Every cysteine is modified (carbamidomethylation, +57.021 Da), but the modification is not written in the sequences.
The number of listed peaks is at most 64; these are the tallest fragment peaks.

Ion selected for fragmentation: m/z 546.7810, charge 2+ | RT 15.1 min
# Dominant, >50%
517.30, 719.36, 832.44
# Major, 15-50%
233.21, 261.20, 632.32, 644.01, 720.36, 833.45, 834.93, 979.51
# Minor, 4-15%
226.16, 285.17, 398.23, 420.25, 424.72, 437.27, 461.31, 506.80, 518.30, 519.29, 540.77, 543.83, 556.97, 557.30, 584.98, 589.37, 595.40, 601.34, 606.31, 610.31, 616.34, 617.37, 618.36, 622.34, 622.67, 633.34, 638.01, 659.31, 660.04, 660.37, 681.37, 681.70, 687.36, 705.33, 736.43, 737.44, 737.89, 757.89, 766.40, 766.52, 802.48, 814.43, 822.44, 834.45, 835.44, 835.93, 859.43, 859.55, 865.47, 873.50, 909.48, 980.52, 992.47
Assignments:
233.21,a_2
261.20,b_2
420.25,y_4
461.31,b_4
517.30,y_5
518.30,y_5 M+1
632.32,y_6
633.34,y_6 M+1
719.36,y_7
720.36,y_7 M+1
802.48,b_7
814.43,y_8-H2O
832.44,y_8
833.45,y_8 M+1
979.51,y_9
980.52,y_9 M+1
Best match: LFLSDPESGK
Reliability: very strong, 99%
Mods: none
Elemental formula: C49H77N11O17
Mass error: -2.2 ppm
Bonds covered: 7 of 9
Taxon: Saccharomyces cerevisiae
Precursor neutral mass: 1091.547 Da

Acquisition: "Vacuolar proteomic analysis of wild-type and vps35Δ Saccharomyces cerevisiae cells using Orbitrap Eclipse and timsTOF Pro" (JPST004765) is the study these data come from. Sampled organism(s): Saccharomyces cerevisiae. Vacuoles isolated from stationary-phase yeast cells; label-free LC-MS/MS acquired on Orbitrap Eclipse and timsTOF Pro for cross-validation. Proteins were digested with trypsin. Fragment m/z values are accurate only to about 0.5.